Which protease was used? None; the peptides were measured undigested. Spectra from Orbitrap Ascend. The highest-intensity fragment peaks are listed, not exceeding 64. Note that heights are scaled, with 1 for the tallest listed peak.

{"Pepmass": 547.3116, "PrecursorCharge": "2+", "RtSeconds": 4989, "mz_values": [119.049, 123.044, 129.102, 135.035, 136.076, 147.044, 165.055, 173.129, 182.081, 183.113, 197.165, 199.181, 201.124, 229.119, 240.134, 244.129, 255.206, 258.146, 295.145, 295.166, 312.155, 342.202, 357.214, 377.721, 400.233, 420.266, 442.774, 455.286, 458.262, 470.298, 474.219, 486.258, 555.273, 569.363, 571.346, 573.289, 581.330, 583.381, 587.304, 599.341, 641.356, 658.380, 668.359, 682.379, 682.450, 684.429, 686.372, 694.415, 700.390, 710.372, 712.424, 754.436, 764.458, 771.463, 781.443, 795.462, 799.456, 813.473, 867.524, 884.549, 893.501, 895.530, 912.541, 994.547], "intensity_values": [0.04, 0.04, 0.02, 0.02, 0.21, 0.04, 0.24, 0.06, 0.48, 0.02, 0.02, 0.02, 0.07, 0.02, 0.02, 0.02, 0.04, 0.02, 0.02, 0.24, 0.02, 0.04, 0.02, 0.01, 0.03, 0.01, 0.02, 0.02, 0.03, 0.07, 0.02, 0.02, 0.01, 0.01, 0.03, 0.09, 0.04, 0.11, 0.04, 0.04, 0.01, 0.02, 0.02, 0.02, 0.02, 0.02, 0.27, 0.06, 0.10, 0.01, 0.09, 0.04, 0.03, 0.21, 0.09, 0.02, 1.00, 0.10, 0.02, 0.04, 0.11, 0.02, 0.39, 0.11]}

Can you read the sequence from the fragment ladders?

The precursor at m/z 547.3116 with charge 2+ has a neutral mass of 1092.609 Da.

Reading from the C-terminal end, the y series starts at water plus a proton (19.018):
y1 182.081: +163.063 = Y
y2 295.166: +113.085 = L/I
y(n) 764.458: +469.292 = an open gap
y(n) 893.501: +129.043 = E
y(n) 994.547: +101.046 = T
Mass difference, last y ion to MH+: 99.07 = V

Starting from a proton (1.007), the b series reads from the N-terminus:
b2 201.124: +200.117 = perhaps L/I + S, or T + V (order unknown)
b4 458.262: +257.138 = perhaps E + K, or R + T (order unknown)
b5 573.289: +115.027 = D
b6 686.372: +113.083 = L/I
b7 799.456: +113.084 = L/I
b8 912.541: +113.085 = L/I
Final b -> MH+ less water: 163.06 = Y

Joining the ladders at b 458.262 and y 764.458: 128.10 = K

VTEKDLLLY is the matched peptide, and its calculated mass is 1092.607 Da. Caveat: nothing in these steps tells L from I.

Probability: 99%
Peak annotations: {"y1+ +Y": 182.081, "y2+ +L": 295.166, "y6+": 764.458, "y7+ +E": 893.501, "y8+ +T": 994.547, "b2+ +VT": 201.124, "b4+ +EK": 458.262, "b5+ +D": 573.289, "b6+ +L": 686.372, "b7+ +L": 799.456, "b7++": 400.233, "b8+ +L": 912.541, "b2-H2O+": 183.113, "b3-H2O+": 312.155, "b5-H2O+": 555.273, "b6-H2O+": 668.359, "b7-H2O+": 781.443, "a2+": 173.129, "a6+": 658.380, "a7+": 771.463, "a8+": 884.549, "internal-DL": 229.119, "internal-EK-H2O": 240.134, "internal-KD": 244.129, "internal-EK": 258.146, "internal-DLL": 342.202, "internal-KDL": 357.214, "internal-DLLL": 455.286, "internal-KDLL": 470.298, "internal-TEKD": 474.219, "internal-EKDL": 486.258, "Y immonium": 136.076}